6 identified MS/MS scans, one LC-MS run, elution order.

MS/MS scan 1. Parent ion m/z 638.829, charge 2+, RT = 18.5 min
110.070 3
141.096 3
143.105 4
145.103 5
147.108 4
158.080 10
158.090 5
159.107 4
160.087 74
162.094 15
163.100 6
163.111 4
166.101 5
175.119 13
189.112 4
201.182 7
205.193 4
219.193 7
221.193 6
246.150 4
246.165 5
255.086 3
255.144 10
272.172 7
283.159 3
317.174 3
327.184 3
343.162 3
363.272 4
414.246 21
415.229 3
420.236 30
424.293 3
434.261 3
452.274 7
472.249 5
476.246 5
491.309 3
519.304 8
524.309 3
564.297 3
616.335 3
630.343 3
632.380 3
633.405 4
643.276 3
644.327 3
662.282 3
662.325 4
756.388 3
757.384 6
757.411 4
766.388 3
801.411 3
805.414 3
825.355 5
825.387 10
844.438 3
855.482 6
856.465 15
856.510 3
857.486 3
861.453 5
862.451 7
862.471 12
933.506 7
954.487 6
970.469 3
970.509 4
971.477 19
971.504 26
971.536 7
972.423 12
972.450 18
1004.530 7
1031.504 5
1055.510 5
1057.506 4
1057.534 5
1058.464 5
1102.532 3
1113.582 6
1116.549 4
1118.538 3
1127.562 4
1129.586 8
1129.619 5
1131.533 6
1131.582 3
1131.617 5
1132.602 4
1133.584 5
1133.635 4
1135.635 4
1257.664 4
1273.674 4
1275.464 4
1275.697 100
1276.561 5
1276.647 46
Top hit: (itraq8)-FYGETEAR
Confidence in the match: fairly high, 90%
Monoisotopic mass: 1275.6402 Da
Protein: ATPase family gene 2 protein homolog A (Afg2a, Q3UMC0)
Position in protein: 427-434
Matched peaks: y1-NH3 = 158.090, y1 = 175.119, a1 = 424.293, b1 = 452.274, y4 = 476.246, b4 = 801.411, y7 = 825.387, b6 = 1031.504, b7 = 1102.532, p = 1276.647

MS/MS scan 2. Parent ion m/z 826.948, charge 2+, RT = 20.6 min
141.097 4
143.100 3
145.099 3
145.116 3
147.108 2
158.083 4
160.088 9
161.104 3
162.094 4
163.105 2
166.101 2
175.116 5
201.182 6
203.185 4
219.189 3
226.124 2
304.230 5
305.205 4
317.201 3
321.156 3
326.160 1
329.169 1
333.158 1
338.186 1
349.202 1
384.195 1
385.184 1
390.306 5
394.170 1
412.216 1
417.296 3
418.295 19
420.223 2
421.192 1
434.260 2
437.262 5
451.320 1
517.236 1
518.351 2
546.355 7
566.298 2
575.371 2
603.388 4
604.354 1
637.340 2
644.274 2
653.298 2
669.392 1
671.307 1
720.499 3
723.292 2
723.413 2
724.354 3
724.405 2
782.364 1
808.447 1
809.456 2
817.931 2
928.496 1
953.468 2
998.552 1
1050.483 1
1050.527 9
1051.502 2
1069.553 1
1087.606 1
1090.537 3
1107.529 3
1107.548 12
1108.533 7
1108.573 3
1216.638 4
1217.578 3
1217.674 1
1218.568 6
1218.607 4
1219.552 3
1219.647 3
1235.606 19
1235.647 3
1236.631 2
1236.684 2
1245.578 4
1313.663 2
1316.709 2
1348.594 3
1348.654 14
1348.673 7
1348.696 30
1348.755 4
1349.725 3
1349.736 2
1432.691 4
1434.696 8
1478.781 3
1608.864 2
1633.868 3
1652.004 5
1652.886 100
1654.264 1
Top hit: (itraq8)-LQGPQTSAEVYR
Confidence in the match: high, 99%
Monoisotopic mass: 1651.8836 Da
Protein: Glycerol-3-phosphate dehydrogenase 1-like protein (Gpd1l, Q3ULJ0)
Position in protein: 299-310
Matched peaks: y1 = 175.116, y2-NH3 = 321.156, y2 = 338.186, a1 = 390.306, b1 = 418.295, y3-NH3 = 420.223, a2 = 518.351, b2 = 546.355, y4 = 566.298, a3 = 575.371, b3 = 603.388, y5 = 637.340, y6 = 724.354, p-H2O++ = 817.931, y8 = 953.468, b7-H2O = 998.552, y9 = 1050.527, b8 = 1087.606, y10-NH3 = 1090.537, y10 = 1107.548, b9 = 1216.638, y11-H2O = 1217.578, y11-NH3 = 1218.568, y11 = 1235.606, b11 = 1478.781, p = 1652.886

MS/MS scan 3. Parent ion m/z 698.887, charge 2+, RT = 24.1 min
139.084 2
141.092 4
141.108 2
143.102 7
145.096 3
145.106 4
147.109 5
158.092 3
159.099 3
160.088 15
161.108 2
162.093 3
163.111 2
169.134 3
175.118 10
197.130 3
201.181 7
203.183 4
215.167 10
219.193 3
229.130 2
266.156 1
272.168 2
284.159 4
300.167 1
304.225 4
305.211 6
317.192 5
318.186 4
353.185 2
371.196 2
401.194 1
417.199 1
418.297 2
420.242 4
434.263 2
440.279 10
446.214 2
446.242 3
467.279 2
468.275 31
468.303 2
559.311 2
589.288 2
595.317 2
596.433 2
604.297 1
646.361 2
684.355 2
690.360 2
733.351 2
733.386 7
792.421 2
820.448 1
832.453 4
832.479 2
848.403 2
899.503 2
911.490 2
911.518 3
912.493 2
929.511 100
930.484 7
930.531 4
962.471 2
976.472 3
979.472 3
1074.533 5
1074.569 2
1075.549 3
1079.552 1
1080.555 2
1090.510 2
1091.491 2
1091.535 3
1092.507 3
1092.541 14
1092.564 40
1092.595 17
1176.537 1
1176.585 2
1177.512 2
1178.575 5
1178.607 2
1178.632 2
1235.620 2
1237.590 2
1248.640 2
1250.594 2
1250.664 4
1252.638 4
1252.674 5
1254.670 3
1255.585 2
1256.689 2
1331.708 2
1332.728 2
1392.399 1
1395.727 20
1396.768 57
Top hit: (itraq8)-YPVSSIEAAR
Confidence in the match: high, 99%
Monoisotopic mass: 1395.7665 Da
Protein: Lamina-associated polypeptide 2, isoforms alpha/zeta (Tmpo, Q61033)
Position in protein: 519-528
Matched peaks: y1-NH3 = 158.092, y1 = 175.118, y2-NH3 = 229.130, PVS internal = 284.159, y3-NH3 = 300.167, tag ion = 305.211, y3 = 317.192, SSIE internal = 417.199, a1 = 440.279, y4 = 446.242, b1 = 468.275, y5 = 559.311, y6 = 646.361, y7 = 733.386, b5-H2O = 820.448, y8 = 832.453, y9-H2O = 911.490, y9-NH3 = 912.493, y9 = 929.511, p = 1396.768

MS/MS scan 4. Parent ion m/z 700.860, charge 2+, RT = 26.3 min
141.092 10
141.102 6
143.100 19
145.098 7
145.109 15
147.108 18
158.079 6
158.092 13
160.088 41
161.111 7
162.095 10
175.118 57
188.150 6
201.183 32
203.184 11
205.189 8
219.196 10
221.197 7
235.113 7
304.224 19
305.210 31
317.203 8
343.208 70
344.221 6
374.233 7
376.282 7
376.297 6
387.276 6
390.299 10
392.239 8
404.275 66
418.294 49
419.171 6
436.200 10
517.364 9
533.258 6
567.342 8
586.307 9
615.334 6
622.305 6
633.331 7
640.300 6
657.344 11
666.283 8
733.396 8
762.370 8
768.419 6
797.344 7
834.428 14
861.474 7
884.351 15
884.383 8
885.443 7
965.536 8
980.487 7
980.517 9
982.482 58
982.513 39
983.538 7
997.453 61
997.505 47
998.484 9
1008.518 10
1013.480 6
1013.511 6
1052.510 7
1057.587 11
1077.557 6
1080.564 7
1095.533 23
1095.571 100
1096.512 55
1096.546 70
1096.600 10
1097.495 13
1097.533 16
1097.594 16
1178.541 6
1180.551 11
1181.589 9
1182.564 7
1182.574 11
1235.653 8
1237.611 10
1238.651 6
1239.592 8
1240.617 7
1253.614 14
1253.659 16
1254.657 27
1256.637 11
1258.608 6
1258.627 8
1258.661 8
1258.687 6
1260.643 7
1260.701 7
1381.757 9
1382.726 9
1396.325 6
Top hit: (itraq8)-VLSMTETC(cam)R
Confidence in the match: fairly high, 95%
Monoisotopic mass: 1399.7106 Da
Matched peaks: y1-NH3 = 158.092, y1 = 175.118, tag ion = 305.210, a1 = 376.282, b1 = 404.275, y3-NH3 = 419.171, y3 = 436.200, b2 = 517.364, y5 = 666.283, y7 = 884.351, b6 = 965.536, y8 = 997.453

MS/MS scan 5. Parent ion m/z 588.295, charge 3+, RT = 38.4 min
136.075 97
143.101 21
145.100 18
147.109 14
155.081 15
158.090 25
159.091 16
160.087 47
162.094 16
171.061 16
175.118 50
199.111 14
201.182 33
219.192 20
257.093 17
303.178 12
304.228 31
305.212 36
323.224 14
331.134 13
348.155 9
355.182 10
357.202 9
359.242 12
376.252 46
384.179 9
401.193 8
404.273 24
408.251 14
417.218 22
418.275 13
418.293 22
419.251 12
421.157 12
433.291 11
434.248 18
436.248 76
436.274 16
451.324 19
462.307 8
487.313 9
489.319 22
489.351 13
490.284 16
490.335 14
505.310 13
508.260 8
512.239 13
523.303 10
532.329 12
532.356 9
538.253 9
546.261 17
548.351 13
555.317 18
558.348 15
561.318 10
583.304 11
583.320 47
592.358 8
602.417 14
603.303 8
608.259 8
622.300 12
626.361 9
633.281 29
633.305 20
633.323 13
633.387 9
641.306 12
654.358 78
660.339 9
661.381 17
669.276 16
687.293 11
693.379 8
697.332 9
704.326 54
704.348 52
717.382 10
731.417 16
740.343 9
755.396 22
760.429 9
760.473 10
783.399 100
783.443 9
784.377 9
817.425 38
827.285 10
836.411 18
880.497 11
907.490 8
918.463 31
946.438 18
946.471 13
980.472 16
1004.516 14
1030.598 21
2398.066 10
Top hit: (itraq8)-MFAEYLASENQR
Confidence in the match: high, 99%
Monoisotopic mass: 1761.8663 Da
Protein: Coatomer subunit epsilon (Cope, O89079)
Position in protein: 86-97
Matched peaks: Imm-Y = 136.075, y1-NH3 = 158.090, y1 = 175.118, y2 = 303.178, tag ion = 305.212, FAE internal = 348.155, a1 = 408.251, y3 = 417.218, b1 = 436.248, y4 = 546.261, a2 = 555.317, b2 = 583.320, a3 = 626.361, y5 = 633.305, b3 = 654.358, y6-NH3 = 687.293, y6 = 704.326, b4 = 783.399, y7 = 817.425, a5 = 918.463, b5 = 946.471, y8 = 980.472

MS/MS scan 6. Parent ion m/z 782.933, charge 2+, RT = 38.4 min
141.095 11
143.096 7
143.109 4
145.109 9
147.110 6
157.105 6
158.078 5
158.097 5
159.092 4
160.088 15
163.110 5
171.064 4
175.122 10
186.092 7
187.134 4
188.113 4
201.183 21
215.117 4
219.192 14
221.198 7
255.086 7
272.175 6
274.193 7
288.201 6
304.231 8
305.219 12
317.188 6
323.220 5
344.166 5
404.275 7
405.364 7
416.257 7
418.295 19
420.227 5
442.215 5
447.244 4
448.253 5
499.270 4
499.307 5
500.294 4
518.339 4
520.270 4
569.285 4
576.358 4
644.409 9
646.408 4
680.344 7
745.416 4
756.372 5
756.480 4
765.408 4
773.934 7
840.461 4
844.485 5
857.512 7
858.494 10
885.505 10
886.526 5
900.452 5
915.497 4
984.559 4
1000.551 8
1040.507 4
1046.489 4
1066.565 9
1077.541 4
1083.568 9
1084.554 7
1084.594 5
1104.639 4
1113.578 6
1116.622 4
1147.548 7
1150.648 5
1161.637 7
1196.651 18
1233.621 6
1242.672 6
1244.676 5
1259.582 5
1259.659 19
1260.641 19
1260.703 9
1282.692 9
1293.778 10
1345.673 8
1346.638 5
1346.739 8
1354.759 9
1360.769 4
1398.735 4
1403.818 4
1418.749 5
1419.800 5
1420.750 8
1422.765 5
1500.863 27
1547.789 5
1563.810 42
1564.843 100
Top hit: (itraq8)-LM(ox)DEVAGIVAAR
Confidence in the match: fairly high, 90%
Monoisotopic mass: 1563.8597 Da
Protein: Cytosolic acyl coenzyme A thioester hydrolase (Acot7, Q91V12)
Position in protein: 254-265
Matched peaks: y1 = 175.122, y3 = 317.188, y4 = 416.257, b1 = 418.295, y8 = 756.480, p-H2O++ = 773.934, y9 = 885.505, y10 = 1000.551, y11-CH4SO = 1083.568

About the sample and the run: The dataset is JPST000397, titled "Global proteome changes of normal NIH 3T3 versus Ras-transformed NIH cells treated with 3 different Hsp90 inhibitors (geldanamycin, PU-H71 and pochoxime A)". The material is from Mus musculus. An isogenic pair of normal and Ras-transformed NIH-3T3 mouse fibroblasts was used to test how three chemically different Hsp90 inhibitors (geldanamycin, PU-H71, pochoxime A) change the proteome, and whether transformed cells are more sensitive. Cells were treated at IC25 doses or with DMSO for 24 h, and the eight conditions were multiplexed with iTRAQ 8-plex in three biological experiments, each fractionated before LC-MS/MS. Recorded for this sample: material: cultured fibroblast cells; time: 24 h treatment; medium: DMEM with 10% fetal bovine serum; mixed in run: normal NIH-3T3 and Ras-transformed NIH-3T3 cells treated with vehicle (DMSO), geldanamycin, PU-H71 or pochoxime A. Protein digestion was performed with trypsin. The instrument in this experiment was TripleTOF 5600.